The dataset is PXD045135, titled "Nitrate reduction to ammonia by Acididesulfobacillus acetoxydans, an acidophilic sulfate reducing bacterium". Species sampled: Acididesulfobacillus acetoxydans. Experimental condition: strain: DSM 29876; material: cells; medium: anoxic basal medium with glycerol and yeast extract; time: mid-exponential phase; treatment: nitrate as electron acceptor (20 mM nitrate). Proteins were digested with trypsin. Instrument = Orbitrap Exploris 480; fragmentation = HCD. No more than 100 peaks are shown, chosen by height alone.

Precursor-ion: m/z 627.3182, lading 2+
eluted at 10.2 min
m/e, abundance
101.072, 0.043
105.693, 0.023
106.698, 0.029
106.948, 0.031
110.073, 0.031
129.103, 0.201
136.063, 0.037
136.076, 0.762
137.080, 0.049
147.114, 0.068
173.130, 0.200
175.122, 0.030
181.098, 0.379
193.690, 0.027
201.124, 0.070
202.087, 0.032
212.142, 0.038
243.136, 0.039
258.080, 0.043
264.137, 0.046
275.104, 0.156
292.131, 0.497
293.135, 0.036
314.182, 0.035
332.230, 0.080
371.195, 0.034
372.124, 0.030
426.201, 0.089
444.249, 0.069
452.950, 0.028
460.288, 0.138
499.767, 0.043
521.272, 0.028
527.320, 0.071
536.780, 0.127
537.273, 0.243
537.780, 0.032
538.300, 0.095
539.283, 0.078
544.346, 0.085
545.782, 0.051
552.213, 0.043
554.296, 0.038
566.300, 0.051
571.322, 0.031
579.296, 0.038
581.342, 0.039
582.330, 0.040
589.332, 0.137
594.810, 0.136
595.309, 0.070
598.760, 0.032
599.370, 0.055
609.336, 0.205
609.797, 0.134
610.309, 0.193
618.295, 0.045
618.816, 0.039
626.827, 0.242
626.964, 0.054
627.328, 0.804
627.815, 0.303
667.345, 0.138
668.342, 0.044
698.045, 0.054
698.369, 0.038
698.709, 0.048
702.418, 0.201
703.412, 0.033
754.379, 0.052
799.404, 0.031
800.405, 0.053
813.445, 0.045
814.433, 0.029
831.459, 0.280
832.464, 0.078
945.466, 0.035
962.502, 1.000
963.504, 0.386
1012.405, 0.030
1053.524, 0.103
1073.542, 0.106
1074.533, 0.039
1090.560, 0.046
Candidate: YQMEIEQGKK
Certainty: confident, 99%
Modified residues: none | Elemental formula: C54H88N14O18S | Error: +7.7 ppm | Protein match: Methylmalonyl-CoA mutase (DEACI_2477, A0A8S0W3L3) | Species: Acididesulfobacillus acetoxydans | Measured neutral mass: 1252.622 Da
Assigned peaks: 147.114: y(1); 332.230: y(3); 460.288: y(4); 589.332: y(5); 702.418: y(6); 831.459: y(7); 962.502: y(8); 1090.560: y(9); 545.782: y(9) 2+; 292.131: b(2); 552.213: b(4); 129.103: y(1)-H2O; 571.322: y(5)-H2O; 813.445: y(7)-H2O; 814.433: y(7)-NH3; 945.466: y(8)-NH3; 1073.542: y(9)-NH3; 536.780: y(9)-H2O 2+; 537.273: y(9)-NH3 2+; 275.104: b(2)-NH3; 264.137: a(2); 243.136: internal-EI; 314.182: internal-QGK; 371.195: internal-IEQ; 101.072: immonium Q; 136.076: immonium Y; 137.080: immonium Y 13C; 293.135: b(2) 13C; 832.464: y(7) 13C; 963.504: y(8) 13C